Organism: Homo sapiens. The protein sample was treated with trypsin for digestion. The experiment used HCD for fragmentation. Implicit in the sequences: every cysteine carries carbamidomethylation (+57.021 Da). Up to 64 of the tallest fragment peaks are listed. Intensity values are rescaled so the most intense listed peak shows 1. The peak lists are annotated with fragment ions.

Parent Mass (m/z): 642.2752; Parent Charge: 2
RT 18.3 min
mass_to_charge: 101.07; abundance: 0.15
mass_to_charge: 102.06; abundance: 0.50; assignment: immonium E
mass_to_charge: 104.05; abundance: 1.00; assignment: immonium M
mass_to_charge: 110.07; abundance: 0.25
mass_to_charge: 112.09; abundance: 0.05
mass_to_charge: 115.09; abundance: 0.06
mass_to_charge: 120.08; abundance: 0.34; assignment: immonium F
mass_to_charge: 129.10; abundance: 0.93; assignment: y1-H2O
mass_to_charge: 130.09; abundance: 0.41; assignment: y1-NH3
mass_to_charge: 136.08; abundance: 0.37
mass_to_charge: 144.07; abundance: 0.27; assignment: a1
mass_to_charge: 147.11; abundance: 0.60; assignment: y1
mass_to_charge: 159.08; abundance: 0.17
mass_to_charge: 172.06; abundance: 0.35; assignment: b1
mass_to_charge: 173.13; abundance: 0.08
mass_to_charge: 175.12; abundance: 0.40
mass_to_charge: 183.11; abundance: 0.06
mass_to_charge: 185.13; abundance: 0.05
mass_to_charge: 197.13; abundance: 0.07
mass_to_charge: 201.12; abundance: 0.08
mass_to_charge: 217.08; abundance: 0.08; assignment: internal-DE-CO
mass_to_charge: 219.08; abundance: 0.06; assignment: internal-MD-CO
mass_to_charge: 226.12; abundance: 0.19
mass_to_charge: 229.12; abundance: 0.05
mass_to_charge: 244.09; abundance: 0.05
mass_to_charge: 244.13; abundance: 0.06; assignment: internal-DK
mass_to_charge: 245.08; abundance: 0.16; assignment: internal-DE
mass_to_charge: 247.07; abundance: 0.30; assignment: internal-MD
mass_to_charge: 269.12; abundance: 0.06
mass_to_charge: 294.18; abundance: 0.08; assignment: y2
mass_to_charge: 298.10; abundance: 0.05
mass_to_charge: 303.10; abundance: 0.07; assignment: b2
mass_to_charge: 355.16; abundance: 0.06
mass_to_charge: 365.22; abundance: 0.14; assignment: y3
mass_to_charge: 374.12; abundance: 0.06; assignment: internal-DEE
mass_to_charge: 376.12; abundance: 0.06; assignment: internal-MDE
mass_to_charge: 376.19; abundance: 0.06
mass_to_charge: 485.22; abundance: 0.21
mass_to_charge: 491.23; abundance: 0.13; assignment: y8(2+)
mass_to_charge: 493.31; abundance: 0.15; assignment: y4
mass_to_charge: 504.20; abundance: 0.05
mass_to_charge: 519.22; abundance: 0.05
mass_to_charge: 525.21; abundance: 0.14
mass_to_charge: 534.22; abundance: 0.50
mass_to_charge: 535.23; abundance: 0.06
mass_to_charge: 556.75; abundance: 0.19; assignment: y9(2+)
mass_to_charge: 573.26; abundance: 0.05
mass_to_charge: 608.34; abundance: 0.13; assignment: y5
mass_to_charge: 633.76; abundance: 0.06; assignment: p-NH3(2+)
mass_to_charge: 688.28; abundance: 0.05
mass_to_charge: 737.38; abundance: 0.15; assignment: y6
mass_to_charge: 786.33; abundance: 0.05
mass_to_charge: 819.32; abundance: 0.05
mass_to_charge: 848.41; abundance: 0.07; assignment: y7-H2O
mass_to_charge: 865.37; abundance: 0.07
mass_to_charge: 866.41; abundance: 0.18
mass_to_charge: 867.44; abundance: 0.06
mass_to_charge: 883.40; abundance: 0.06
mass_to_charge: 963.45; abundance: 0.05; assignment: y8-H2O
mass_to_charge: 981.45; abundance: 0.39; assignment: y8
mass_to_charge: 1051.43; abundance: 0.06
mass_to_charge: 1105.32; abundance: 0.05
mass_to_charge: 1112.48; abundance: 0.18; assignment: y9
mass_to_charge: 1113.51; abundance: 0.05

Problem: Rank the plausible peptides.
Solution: {"(+42.01)-EMDEEDKAFK": "almost certain"}

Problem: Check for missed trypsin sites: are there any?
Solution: Yes, 1: after K7.

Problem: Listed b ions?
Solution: b1 and b2.